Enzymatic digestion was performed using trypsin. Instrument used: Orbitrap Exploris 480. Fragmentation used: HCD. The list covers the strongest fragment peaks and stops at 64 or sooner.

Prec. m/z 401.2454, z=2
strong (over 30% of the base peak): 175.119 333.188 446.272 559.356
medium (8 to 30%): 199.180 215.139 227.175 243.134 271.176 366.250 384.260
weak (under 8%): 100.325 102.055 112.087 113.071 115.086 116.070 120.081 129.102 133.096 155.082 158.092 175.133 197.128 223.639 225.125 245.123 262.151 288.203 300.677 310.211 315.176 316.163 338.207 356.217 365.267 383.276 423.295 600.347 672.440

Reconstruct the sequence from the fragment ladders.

For the precursor at m/z 401.2454 in charge state 2+, the neutral mass is 800.476 Da.

From the C-terminus, the y series, with water plus one proton (19.018) as its origin:
y1 175.119: +156.101 = R
y2 262.151: +87.032 = S
y3 333.188: +71.037 = A
y4 446.272: +113.084 = L/I
y5 559.356: +113.084 = L/I
y6 672.440: +113.084 = L/I
Remaining mass between the last y ion and MH+: 129.04 = E

Start at 1.007 (a proton) and follow the b series from the N-terminus:
b2 243.134: +242.127 = tentatively E + L/I, or K + N, order unknown
b3 356.217: +113.083 = L/I

The peptide matched here is ELLIASR; its mass is calculated as 800.476 Da. These steps cannot tell L from I.

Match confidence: 0.99
Labelled peaks: a1 = 102.055, immonium R-17 = 112.087, y1-17 = 158.092, y1 = 175.119, LL-28 internal = 199.180, a2 = 215.139, y4^2 = 223.639, b2-18 = 225.125, LL internal = 227.175, b2 = 243.134, y2-17 = 245.123, y2 = 262.151, y5-18^2 = 271.176, y3-18 = 315.176, y3-17 = 316.163, y3 = 333.188, b3-18 = 338.207, b3 = 356.217, y4 = 446.272, y5 = 559.356, y6 = 672.440